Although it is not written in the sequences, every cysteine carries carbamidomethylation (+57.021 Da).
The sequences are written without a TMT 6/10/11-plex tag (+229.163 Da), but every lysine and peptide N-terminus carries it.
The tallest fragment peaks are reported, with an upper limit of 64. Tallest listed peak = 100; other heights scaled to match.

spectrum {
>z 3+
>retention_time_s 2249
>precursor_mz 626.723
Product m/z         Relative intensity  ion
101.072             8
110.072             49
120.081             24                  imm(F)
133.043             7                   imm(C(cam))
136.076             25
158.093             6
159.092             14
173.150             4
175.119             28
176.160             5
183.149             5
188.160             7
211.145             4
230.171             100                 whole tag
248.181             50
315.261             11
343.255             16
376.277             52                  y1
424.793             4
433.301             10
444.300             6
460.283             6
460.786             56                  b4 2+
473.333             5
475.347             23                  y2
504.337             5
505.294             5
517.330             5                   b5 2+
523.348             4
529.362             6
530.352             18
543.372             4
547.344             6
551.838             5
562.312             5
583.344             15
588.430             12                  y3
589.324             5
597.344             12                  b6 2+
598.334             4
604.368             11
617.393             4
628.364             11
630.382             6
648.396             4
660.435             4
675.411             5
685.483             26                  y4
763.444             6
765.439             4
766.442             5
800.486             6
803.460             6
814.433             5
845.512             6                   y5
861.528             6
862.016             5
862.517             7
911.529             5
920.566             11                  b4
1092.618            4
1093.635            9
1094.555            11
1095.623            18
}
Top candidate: KAFDICPLVK (confident, 99%)
Chemical formula: C79[13C]12H151N16[15N]3O20S
Bonds covered: 6 of 9
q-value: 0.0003
Protein match: Complement C5 (C5, P01031)
Residues: 1154-1163
Species: Homo sapiens
Observed mass: 1877.147 Da
Residues the ladder does not order: K1-D4

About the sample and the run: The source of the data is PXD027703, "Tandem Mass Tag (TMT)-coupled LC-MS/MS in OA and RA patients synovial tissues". The sample analysed here came from Homo sapiens. Quantitative proteomics comparing synovial tissue from rheumatoid arthritis and osteoarthritis patients undergoing joint replacement. Patient samples were pooled into three groups per disease, TMT-labelled, combined into one multiplex and fractionated by high pH reversed phase; each run is one fraction of the mixed sample. Peptides were produced with trypsin as the protease. Recorded with HCD fragmentation (instrument: Q Exactive).